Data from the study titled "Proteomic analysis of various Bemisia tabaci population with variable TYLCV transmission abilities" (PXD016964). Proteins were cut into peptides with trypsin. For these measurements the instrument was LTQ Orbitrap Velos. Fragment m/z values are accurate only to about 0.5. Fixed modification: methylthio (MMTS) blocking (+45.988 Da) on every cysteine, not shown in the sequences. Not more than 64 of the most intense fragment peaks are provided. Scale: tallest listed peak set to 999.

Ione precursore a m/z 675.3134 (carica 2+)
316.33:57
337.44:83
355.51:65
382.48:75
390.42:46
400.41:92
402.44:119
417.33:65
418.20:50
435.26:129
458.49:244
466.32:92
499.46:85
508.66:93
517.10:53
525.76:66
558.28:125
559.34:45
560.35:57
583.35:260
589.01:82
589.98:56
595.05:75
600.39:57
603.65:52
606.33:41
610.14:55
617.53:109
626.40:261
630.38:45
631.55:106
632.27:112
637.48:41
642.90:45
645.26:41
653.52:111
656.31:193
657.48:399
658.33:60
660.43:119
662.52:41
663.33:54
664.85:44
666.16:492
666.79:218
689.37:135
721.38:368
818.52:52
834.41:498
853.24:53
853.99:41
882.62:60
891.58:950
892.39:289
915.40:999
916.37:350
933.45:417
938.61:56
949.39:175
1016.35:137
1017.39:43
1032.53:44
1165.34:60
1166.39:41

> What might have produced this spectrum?
SPCTPEGSELKR (99%)

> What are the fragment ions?
b4 at 435.26, y8(2+) at 458.49, y9(2+) at 508.66, y10(2+) at 583.35, y5 at 632.27, precursor-H2O(2+) at 666.16, y6 at 689.37, y7 at 818.52, y8 at 915.40, y8+i at 916.37, y9 at 1016.35, y9+i at 1017.39, y10 at 1165.34, y10+i at 1166.39

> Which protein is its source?
Chemosensory protein (BEMITA_LOCUS10321, A0A9P0CCT1), residues 55 to 66; the same sequence is also encoded elsewhere (other genes: 2).

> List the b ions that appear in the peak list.
b4.

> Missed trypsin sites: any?
1 missed, following K11.

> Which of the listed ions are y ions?
y5, y6, y7, y8, y9 and y10.